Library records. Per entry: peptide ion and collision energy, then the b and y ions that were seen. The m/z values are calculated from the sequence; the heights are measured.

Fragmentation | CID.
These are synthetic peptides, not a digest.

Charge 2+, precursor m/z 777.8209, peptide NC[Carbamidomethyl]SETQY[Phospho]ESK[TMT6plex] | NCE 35
275.08  25 b2
362.11  6 b3
376.28  43 y1
463.31  49 y2
491.16  17 b4
532.75  12 y6++
592.20  67 b5
597.27  13 y7++
640.78  9 y8++
720.26  69 b6
835.38  86 y4
963.29  25 b7
1064.49  100 y6
1092.33  13 b8
1179.37  13 b9
1193.53  9 y7
1280.56  44 y8

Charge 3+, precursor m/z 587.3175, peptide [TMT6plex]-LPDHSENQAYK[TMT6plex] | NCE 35
343.25  5 b1
346.70  11 b4++
376.28  29 y1
390.22  12 b5++
426.74  2 y5++
440.31  1 b2
454.74  19 b6++
491.26  2 y6++
511.76  29 b7++
534.78  3 y7++
539.34  64 y2
555.33  26 b3
575.79  100 b8++
603.31  14 y8++
610.38  43 y3
611.31  72 b9++
692.39  24 b4
709.35  3 y10++
738.43  13 y4
779.42  4 b5
852.48  13 y5
908.47  4 b6
981.52  3 y6
1022.51  1 b7
1068.55  2 y7

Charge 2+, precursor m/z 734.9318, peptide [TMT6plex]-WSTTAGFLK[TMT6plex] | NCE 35
376.28  80 y1
416.25  48 b1
433.27  13 y6++
483.79  2 y7++
489.36  52 y2
503.28  32 b2
527.31  2 y8++
604.33  31 b3
636.43  24 y3
693.45  96 y4
705.38  51 b4
764.49  50 y5
776.41  43 b5
833.44  31 b6
865.53  48 y6
966.58  38 y7
980.50  49 b7
1053.61  100 y8
1093.59  37 b8

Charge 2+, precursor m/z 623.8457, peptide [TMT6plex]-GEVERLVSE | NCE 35
235.09  22 y2
287.19  9 b1
334.16  2 y3
400.73  100 b5++
416.23  58 b2
447.24  2 y4
457.27  29 b6++
480.75  2 y8++
506.80  85 b7++
515.30  63 b3
550.32  88 b8++
603.35  63 y5
644.35  67 b4
732.39  12 y6
800.45  5 b5
831.46  49 y7
913.53  4 b6
960.50  15 y8
1012.60  7 b7

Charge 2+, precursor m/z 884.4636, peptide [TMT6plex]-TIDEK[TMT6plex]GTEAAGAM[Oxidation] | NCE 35
331.22  3 b1
444.30  2 b2
551.83  2 b6++
559.33  27 b3
565.23  1 y6
602.35  2 b7++
662.82  1 y11++
666.28  3 y7
666.87  19 b8++
688.37  7 b4
702.39  18 b9++
719.36  5 y12++
723.30  10 y8
737.91  34 b10++
766.42  43 b11++
801.94  100 b12++
1045.63  4 b5
1080.56  3 y9
1102.65  1 b6
1203.70  2 b7
1209.60  11 y10
1324.63  3 y11
1332.74  3 b8
1403.78  3 b9
1437.71  1 y12
1474.82  4 b10

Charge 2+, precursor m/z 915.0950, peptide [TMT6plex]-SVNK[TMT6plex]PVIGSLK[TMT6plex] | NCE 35
317.20  9 b1
376.28  23 y1
416.27  14 b2
489.36  9 y2
530.31  44 b3
542.35  5 b6++
576.39  10 y3
598.89  5 b7++
627.40  10 b8++
633.41  48 y4
650.44  9 y8++
670.92  11 b9++
707.46  12 y9++
727.46  21 b10++
746.50  25 y5
757.00  13 y10++
845.57  5 y6
887.57  70 b4
942.62  100 y7
984.62  3 b5
1083.69  25 b6
1196.78  34 b7
1253.80  8 b8
1299.88  9 y8
1340.83  10 b9
1413.92  12 y9
1453.91  14 b10
1512.99  5 y10

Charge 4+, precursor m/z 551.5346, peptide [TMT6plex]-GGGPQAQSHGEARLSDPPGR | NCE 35
401.23  5 b3
426.25  40 y4
431.22  2 y12+++
460.23  1 y13+++
484.77  3 y9++
488.25  1 b13+++
525.27  1 b9++
526.60  2 y15+++
577.80  2 y11++
593.30  100 b16+++
618.30  6 b11++
626.35  5 b5
646.33  1 y12++
677.01  1 b19+++
689.84  3 y13++
697.38  2 b6
753.87  1 y14++
789.39  1 y15++
825.44  1 b7
912.47  1 b8

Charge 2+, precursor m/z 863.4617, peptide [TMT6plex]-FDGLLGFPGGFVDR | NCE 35
290.15  1 y2
377.24  9 b1
492.27  74 b2
536.28  1 y4
549.29  15 b3
593.30  3 y5
650.33  4 y6
662.37  33 b4
747.38  57 y7
775.46  35 b5
832.48  31 b6
894.45  10 y8
951.47  69 y9
979.55  58 b7
1064.55  29 y10
1076.60  1 b8
1133.62  3 b9
1177.64  6 y11
1190.64  4 b10
1234.66  100 y12
1337.71  6 b11
1349.68  19 y13
1436.78  3 b12
1551.80  30 b13

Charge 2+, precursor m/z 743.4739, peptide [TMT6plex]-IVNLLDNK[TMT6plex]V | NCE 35
343.25  27 b1
442.32  19 b2
475.34  9 y2
556.37  21 b3
572.35  5 y8++
589.39  100 y3
669.45  23 b4
684.93  79 b8++
704.41  25 y4
782.53  15 b5
817.50  24 y5
897.56  81 b6
930.58  13 y6
1011.60  5 b7
1044.63  30 y7
1143.69  35 y8

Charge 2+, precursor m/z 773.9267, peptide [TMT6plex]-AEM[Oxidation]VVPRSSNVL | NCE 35
430.25  67 b2
558.31  33 b8++
676.35  100 b4
708.38  67 b11++
871.50  33 y8